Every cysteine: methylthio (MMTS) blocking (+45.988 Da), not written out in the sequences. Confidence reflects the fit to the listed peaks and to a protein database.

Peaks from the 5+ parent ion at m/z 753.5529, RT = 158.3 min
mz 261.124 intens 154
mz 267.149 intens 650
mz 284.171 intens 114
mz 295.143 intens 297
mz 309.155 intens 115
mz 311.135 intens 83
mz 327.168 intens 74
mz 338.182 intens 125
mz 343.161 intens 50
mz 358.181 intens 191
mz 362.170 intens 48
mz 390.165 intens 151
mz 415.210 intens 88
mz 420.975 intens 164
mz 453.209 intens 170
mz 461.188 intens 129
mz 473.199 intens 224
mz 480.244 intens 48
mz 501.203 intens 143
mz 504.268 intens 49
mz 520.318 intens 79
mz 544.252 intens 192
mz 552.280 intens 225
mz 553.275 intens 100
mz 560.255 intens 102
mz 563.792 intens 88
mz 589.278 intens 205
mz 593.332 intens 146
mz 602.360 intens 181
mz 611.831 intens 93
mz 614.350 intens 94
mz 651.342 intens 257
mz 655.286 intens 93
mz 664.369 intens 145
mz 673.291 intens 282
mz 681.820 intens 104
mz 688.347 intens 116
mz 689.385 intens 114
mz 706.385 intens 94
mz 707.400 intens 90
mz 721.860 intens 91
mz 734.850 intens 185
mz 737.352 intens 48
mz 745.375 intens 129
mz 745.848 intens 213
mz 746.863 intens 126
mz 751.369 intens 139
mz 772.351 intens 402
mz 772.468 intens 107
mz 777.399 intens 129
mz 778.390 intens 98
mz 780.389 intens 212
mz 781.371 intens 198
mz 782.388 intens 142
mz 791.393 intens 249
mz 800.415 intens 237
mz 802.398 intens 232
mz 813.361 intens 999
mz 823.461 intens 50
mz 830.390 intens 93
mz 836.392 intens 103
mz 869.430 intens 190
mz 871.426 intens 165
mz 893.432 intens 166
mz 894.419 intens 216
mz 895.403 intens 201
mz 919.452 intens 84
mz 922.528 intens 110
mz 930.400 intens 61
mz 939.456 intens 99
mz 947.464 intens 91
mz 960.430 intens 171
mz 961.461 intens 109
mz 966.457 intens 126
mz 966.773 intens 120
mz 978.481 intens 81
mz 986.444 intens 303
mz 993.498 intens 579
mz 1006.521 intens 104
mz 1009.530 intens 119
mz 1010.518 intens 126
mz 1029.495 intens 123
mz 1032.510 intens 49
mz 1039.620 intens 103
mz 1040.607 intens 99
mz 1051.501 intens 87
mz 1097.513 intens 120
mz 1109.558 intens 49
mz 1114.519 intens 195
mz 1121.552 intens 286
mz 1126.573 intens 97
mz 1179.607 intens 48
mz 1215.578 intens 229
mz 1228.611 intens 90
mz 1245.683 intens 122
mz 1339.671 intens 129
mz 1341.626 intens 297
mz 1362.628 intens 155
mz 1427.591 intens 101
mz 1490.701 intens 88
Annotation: 267.149 [y2-NH3], 284.171 [y2], 338.182 [b3], 343.161 [int(VEN)], 415.210 [y3], 453.209 [b4], 461.188 [int(PTCL)], 544.252 [y4], 552.280 [b5], 560.255 [int(PTCLV)], 651.342 [b6], 655.286 [y5-H2O], 673.291 [y5], 681.820 [y11++], 734.850 [b13++], 737.352 [y13-NH3++], 745.848 [y13++], 772.351 [y6], 780.389 [b7], 781.371 [y14++], 782.388 [b14-H2O++], 791.393 [b14++], 836.392 [y15-H2O++], 869.430 [b16++], 871.426 [y7], 894.419 [b8], 939.456 [y17++], 986.444 [y8], 993.498 [b9], 1097.513 [y9-NH3], 1114.519 [y9], 1215.578 [y10], 1362.628 [y11], 1490.701 [y13]
Candidates, best first:
* SLHDVVENVKPTCLVGCSTQAGAFTQDVVEEMHK (99%)
Modified residues: only the fixed ones; Matched intensity: 42%; From protein: NAD-dependent malic enzyme, mitochondrial (MAE1, P36013); Residues: 454-487; Protein's organism: Saccharomyces cerevisiae; Stretches of unproven order: S1-H3, K10-C13, V15-G16, S18-Q20, G22-A23, H33-K34

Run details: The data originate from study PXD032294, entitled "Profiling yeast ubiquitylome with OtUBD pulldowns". Origin (species): Saccharomyces cerevisiae. Conditions of this sample: material: whole cell lysate, affinity pulldown eluate; medium: YPD; time: mid-exponential phase. Cleavage enzyme: trypsin. The instrument in this experiment was Q Exactive.